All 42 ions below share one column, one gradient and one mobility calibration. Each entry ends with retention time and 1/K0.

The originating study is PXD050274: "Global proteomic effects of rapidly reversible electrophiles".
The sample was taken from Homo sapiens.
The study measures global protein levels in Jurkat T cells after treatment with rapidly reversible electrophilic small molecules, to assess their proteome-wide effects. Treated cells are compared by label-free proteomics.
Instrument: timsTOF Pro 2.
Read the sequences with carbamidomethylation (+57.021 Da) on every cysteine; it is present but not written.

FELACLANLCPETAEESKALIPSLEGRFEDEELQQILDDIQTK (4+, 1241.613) RT 53.9 min; 1/K0 = 1.085
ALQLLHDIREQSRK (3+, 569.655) RT 25.5 min; 1/K0 = 0.823
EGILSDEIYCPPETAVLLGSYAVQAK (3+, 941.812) RT 48.3 min; 1/K0 = 1.137
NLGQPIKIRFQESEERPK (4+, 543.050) RT 25.8 min; 1/K0 = 0.805
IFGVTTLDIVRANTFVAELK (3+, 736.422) RT 47.4 min; 1/K0 = 0.973
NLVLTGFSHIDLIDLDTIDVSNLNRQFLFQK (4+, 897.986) RT 51.4 min; 1/K0 = 1.058
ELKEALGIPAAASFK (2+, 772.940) RT 33.8 min; 1/K0 = 1.029
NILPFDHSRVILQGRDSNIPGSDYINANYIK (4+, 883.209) RT 37.7 min; 1/K0 = 1.071
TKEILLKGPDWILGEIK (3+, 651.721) RT 40.2 min; 1/K0 = 0.853
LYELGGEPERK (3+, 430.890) RT 22.7 min; 1/K0 = 0.729
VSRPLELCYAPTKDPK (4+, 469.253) RT 25.1 min; 1/K0 = 0.786
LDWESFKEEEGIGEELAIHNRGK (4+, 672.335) RT 36.7 min; 1/K0 = 0.898
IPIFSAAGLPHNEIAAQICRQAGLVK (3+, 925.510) RT 40.6 min; 1/K0 = 1.118
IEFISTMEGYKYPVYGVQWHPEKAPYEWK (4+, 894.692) RT 40.2 min; 1/K0 = 1.051
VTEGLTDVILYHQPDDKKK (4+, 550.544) RT 29.6 min; 1/K0 = 0.798
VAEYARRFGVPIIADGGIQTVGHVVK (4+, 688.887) RT 35.2 min; 1/K0 = 0.985
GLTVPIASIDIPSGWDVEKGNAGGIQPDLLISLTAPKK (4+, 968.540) RT 48.9 min; 1/K0 = 1.156
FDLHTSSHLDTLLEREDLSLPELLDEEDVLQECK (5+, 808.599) RT 46.4 min; 1/K0 = 1.007
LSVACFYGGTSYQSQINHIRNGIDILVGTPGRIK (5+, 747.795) RT 43.6 min; 1/K0 = 0.968
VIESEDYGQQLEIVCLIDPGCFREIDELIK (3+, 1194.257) RT 52.9 min; 1/K0 = 1.114
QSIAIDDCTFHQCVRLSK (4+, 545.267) RT 28.8 min; 1/K0 = 0.813
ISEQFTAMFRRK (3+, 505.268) RT 29.3 min; 1/K0 = 0.746
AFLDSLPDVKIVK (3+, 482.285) RT 38.4 min; 1/K0 = 0.777
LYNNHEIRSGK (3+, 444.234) RT 14.1 min; 1/K0 = 0.726
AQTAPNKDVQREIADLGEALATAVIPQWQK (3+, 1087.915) RT 50.9 min; 1/K0 = 1.057
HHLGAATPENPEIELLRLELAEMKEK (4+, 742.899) RT 37.9 min; 1/K0 = 0.969
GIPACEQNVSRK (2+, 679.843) RT 16.7 min; 1/K0 = 0.936
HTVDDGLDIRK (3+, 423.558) RT 19.7 min; 1/K0 = 0.733
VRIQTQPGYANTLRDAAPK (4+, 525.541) RT 25.4 min; 1/K0 = 0.834
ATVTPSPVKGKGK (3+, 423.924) RT 13.0 min; 1/K0 = 0.736
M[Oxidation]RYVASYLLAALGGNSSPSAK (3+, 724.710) RT 40.4 min; 1/K0 = 0.995
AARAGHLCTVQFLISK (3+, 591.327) RT 29.7 min; 1/K0 = 0.846
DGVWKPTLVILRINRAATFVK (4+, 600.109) RT 40.4 min; 1/K0 = 0.863
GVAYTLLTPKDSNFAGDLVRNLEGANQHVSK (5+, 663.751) RT 41.7 min; 1/K0 = 0.916
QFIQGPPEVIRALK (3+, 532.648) RT 35.5 min; 1/K0 = 0.841
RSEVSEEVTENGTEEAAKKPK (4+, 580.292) RT 17.4 min; 1/K0 = 0.825
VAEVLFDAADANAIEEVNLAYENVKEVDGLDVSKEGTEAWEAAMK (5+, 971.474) RT 51.3 min; 1/K0 = 1.124
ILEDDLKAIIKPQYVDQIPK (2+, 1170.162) RT 39.0 min; 1/K0 = 1.262
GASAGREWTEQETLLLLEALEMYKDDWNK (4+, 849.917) RT 52.3 min; 1/K0 = 1.000
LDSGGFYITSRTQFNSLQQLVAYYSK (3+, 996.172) RT 48.1 min; 1/K0 = 1.027
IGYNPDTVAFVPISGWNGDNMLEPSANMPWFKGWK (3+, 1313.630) RT 52.0 min; 1/K0 = 1.129
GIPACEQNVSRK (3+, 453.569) RT 16.7 min; 1/K0 = 0.715